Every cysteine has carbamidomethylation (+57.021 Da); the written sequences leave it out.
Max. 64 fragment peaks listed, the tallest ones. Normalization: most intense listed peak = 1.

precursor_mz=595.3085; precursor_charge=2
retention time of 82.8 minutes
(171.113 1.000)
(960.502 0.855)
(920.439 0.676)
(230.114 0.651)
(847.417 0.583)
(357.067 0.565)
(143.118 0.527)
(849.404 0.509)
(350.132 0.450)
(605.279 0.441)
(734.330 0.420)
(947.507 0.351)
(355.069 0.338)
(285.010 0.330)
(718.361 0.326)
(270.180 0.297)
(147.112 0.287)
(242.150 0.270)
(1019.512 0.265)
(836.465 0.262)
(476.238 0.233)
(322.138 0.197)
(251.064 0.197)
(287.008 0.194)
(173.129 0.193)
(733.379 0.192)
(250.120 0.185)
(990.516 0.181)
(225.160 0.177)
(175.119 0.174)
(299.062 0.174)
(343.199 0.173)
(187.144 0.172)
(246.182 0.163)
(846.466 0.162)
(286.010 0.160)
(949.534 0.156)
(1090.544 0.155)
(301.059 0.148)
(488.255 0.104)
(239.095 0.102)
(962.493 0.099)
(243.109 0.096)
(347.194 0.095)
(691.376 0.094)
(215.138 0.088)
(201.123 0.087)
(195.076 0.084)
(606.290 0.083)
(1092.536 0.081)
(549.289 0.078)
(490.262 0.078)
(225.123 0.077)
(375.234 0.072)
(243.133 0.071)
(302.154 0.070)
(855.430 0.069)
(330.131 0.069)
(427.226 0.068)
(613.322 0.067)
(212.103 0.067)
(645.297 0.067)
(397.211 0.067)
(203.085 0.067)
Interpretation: VAVAMIEEAEK (almost certain)
Mods: none
Formula: C51H88N12O18S
Calculated monoisotopic mass: 1188.6060 Da
Error: -3.0 ppm
Intensity explained: 35%
Bonds covered: 9 of 10
Precursor neutral mass: 1188.602 Da
Order not shown by the fragments: A9-E10
What each peak is:
m/z 147.112: y1
m/z 347.194: y3
m/z 476.238: y4
m/z 605.279: y5
m/z 718.361: y6
m/z 849.404: y7
m/z 920.439: y8
m/z 1019.512: y9
m/z 1090.544: y10
m/z 171.113: b2
m/z 270.180: b3
m/z 143.118: a2
m/z 242.150: int(AVA)
m/z 302.154: int(VAM)
m/z 330.131: int(EEA)

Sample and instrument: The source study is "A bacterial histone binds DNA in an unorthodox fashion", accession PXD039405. Conditions of this sample: organism: Bdellovibrio bacteriovorus; material: cells; extract: whole cell extract; method: Q Exactive, HCD, 120 min gradient. Protease for the digest: trypsin. Precursor fragmentation: HCD.